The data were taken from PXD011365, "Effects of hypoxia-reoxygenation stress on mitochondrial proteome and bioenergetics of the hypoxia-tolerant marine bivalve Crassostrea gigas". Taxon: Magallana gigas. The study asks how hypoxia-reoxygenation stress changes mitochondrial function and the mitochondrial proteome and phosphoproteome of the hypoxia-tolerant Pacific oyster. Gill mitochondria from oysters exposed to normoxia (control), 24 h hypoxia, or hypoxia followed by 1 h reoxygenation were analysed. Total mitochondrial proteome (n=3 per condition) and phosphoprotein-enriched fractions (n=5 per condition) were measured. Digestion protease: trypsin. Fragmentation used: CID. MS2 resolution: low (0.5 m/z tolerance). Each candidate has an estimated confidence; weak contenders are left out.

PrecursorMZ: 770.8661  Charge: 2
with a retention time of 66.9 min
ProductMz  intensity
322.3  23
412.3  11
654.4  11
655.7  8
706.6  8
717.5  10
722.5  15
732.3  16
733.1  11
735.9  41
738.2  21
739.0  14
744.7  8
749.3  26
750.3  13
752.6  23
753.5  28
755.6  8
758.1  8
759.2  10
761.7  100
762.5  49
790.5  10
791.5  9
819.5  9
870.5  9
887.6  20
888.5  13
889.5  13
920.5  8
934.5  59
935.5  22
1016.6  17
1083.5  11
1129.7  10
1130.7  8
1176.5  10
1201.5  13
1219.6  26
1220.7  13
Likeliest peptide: ETFTKPDGEVDFR
Estimated confidence: strong
Mods: none; Precursor error: -1.9 ppm; Matched intensity: 39%; Bonds covered: 4 of 12; Observed mass: 1539.718 Da
Fragment ions:
y2: 322.3
y12++: 706.6
y6: 722.5
precursor-H2O++: 761.7
b7: 819.5
y8: 934.5
y8 isotope: 935.5
b11-H2O: 1201.5
b11: 1219.6
b11 isotope: 1220.7